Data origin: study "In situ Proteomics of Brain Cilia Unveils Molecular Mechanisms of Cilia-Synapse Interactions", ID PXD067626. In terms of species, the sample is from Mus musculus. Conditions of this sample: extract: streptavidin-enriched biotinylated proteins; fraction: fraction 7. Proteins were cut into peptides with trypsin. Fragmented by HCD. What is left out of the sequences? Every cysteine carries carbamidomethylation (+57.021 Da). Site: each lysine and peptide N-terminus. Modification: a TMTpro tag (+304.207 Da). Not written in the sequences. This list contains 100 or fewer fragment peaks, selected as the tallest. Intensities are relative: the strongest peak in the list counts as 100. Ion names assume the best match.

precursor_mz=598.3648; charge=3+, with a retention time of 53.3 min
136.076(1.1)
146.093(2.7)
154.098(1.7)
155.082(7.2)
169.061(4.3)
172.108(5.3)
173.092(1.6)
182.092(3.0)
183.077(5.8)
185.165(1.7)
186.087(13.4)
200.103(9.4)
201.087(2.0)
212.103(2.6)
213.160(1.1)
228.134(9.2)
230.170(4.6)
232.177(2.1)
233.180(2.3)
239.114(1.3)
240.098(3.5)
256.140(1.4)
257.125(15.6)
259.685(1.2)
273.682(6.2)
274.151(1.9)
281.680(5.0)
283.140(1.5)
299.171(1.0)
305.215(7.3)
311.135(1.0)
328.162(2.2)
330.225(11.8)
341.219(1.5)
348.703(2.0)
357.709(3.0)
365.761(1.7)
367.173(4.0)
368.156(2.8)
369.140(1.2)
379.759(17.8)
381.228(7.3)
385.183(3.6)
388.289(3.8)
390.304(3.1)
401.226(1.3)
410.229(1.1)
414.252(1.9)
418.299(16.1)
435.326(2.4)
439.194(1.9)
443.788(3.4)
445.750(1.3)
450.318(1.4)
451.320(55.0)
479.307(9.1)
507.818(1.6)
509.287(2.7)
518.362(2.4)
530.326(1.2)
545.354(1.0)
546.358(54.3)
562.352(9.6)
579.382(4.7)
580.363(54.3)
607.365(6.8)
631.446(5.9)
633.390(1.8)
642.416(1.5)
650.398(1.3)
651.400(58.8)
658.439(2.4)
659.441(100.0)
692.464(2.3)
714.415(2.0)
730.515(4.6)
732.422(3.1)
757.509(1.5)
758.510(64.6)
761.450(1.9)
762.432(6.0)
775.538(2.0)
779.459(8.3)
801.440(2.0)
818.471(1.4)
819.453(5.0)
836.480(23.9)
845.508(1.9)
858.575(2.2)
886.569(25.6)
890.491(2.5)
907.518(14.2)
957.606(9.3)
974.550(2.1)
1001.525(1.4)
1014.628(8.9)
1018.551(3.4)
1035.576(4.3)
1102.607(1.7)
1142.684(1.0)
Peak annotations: 451.320 (y1), 580.363 (y2), 651.400 (y3), 779.459 (y4), 836.480 (y5), 907.518 (y6), 1035.576 (y7), 418.299 (b1), 546.358 (b2), 659.441 (b3), 758.510 (b4), 886.569 (b5), 957.606 (b6), 1014.628 (b7), 1142.684 (b8), 562.352 (y2-H2O), 281.680 (y2-H2O^2), 633.390 (y3-H2O), 761.450 (y4-H2O), 762.432 (y4-NH3), 381.228 (y4-H2O^2), 818.471 (y5-H2O), 819.453 (y5-NH3), 410.229 (y5-NH3^2), 890.491 (y6-NH3), 445.750 (y6-NH3^2), 1018.551 (y7-NH3), 509.287 (y7-H2O^2), 642.416 (b3-NH3), 390.304 (a1), 518.362 (a2), 631.446 (a3), 730.515 (a4), 858.575 (a5), 172.108 (QA-CO internal), 173.092 (AE-CO internal), 183.077 (AE-H2O internal), 185.165 (LV-CO internal), 186.087 (GQ internal), 200.103 (QA internal), 201.087 (AE internal), 213.160 (LV internal), 228.134 (VQ internal), 257.125 (QAG internal), 299.171 (VQA internal), 328.162 (AGQA internal), 341.219 (QLV internal), 385.183 (QAGQ internal), 305.215 (whole tag)
Sequence: LQLVQAGQAEK
Match probability: 99%
Alternative assignments: none close
PTMs: only the fixed ones
Elemental formula: C67[13C]14H139N17[15N]4O23
Explained intensity: 80%
Bonds covered: 10 of 10